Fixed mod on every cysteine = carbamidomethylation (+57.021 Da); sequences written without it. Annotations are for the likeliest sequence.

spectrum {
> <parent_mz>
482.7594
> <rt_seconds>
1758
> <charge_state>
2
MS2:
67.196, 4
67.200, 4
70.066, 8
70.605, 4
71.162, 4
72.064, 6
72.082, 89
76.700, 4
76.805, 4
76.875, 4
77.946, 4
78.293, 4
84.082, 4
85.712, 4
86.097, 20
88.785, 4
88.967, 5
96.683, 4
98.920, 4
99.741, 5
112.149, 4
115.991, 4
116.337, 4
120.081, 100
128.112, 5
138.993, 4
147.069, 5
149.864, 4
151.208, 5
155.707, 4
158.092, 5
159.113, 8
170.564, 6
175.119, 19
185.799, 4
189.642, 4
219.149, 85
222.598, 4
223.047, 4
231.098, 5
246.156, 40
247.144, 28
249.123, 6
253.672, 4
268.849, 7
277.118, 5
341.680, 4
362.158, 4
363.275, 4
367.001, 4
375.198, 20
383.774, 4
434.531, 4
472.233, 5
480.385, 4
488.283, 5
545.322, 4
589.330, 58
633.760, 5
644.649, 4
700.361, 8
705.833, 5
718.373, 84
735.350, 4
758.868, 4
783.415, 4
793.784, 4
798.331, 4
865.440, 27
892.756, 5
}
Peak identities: y1 175.12; y2 246.16; y3 375.20; y4 488.28; y5 589.33; y6 718.37; y7 865.44; b2 247.14; y1-NH3 158.09; y6-H2O 700.36; a2 219.15; int ET 231.10; int FE-CO 249.12; int FE 277.12; imm. V 72.08; imm. L/I 86.10; imm. F 120.08
Leading candidate: VFETLEAR - 99%
Modifications: none
Intensity explained: 72%
Bonds covered: 7 of 7
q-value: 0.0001
Source protein: Nuclear factor NF-kappa-B p105 subunit (NFKB1, P19838)
Taxon: Homo sapiens
Stretches of unproven order: none

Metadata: Source species: Homo sapiens. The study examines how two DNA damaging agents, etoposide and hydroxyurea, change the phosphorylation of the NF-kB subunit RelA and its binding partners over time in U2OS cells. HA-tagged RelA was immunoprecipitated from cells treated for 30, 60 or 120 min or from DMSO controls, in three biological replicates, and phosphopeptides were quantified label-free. Experimental condition: strain: U2OS expressing HA-RelA; material: HA-RelA immunoprecipitate from cell lysate; genotype: stable HA-RelA expression; extract: TiO2 phosphopeptide enrichment; medium: DMEM with 10% fetal bovine serum. Protein digestion was performed with trypsin. The instrument in this experiment was Q Exactive HF; ions were fragmented by CID.